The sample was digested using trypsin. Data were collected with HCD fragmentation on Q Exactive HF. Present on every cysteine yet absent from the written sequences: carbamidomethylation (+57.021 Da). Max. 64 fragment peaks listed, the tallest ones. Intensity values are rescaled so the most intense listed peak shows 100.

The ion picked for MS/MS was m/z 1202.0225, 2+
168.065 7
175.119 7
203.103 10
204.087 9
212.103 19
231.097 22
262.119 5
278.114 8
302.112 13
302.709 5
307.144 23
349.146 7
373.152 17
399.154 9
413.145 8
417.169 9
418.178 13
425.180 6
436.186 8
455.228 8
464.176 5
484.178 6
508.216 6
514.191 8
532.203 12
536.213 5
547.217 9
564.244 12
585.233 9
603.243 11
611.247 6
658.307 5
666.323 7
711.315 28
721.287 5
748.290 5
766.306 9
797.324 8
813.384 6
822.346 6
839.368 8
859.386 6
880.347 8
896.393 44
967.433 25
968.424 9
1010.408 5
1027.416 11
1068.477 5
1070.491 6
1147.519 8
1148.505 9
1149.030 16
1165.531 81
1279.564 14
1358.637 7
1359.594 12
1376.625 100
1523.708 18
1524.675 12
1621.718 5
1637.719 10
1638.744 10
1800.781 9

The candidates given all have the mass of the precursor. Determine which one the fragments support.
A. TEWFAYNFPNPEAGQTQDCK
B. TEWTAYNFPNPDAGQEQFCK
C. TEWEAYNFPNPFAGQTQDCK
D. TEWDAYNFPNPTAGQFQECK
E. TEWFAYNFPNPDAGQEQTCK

D. Ion types: b and y; matched: 4 for A, 7 for B, 3 for C, 18 for D and 4 for E.

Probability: 99%
Fragment annotation:
m/z 203.103: a2
m/z 212.103: PN internal
m/z 231.097: b2
m/z 262.119: NF internal
m/z 278.114: YN internal
m/z 302.112: WD internal
m/z 307.144: y2
m/z 373.152: WDA internal
m/z 418.178: y3-H2O
m/z 425.180: YNF internal
m/z 436.186: y3
m/z 455.228: PTAGQ internal
m/z 464.176: DAYN internal
m/z 514.191: b4-H2O
m/z 532.203: b4
m/z 536.213: WDAY internal
m/z 547.217: y4-NH3
m/z 564.244: y4
m/z 585.233: b5-H2O
m/z 603.243: b5
m/z 711.315: y5
m/z 748.290: b6-H2O
m/z 766.306: b6
m/z 822.346: y6-NH3
m/z 839.368: y6
m/z 880.347: b7
m/z 896.393: y7
m/z 967.433: y8
m/z 1027.416: b8
m/z 1068.477: y9
m/z 1147.519: y10-H2O
m/z 1148.505: y10-NH3
m/z 1165.531: y10
m/z 1279.564: y11
m/z 1359.594: y12-NH3
m/z 1376.625: y12
m/z 1523.708: y13